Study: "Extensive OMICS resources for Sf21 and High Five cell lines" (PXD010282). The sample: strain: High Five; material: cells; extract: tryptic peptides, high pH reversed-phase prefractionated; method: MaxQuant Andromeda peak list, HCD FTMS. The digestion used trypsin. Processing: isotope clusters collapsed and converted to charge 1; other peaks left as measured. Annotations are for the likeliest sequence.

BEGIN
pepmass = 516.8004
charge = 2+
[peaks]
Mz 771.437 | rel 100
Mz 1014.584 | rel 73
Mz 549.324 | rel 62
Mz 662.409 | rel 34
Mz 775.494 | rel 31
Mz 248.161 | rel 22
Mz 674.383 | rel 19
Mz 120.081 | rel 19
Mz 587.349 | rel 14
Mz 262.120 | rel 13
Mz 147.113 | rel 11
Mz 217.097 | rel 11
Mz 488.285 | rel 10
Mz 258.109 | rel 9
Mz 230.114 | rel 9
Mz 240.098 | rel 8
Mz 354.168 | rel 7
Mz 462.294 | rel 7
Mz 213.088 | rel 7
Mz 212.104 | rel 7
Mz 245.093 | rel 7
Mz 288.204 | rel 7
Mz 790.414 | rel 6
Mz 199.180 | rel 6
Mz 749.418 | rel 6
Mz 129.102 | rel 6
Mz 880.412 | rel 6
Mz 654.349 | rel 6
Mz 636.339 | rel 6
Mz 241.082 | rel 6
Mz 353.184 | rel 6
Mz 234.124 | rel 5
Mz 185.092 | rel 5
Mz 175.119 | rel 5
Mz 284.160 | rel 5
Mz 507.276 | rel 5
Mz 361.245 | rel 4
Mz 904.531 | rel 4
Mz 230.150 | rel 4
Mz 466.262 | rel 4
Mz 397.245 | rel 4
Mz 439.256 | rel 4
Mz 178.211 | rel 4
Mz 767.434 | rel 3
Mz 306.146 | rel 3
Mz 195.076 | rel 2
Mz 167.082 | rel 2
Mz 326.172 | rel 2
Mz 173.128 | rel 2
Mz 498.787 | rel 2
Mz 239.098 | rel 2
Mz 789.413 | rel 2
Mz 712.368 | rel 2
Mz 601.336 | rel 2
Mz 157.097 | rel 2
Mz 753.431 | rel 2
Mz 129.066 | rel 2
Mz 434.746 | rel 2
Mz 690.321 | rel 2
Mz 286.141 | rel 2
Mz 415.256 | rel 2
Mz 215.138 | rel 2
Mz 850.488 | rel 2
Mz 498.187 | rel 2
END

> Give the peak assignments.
[(147.113, "y1+ +K"), (248.161, "y2+ +T"), (361.245, "y3+ +I"), (462.294, "y4+ +T"), (549.324, "y5+ +S"), (662.409, "y6+ +I"), (775.494, "y7+ +L"), (904.531, "y8+ +E"), (258.109, "b2+ +QE"), (129.102, "y1-H2O+"), (230.150, "y2-H2O+"), (240.098, "b2-H2O+"), (241.082, "b2-NH3+"), (353.184, "b3-H2O+"), (354.168, "b3-NH3+"), (466.262, "b4-H2O+"), (654.349, "b6-H2O+"), (767.434, "b7-H2O+"), (230.114, "a2+"), (415.256, "internal LIST")]

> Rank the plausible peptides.
QELISTITK, 99%

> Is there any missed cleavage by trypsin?
Zero missed sites.

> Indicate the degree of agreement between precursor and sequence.
Error 0.0 ppm vs. calculated m/z 516.8004.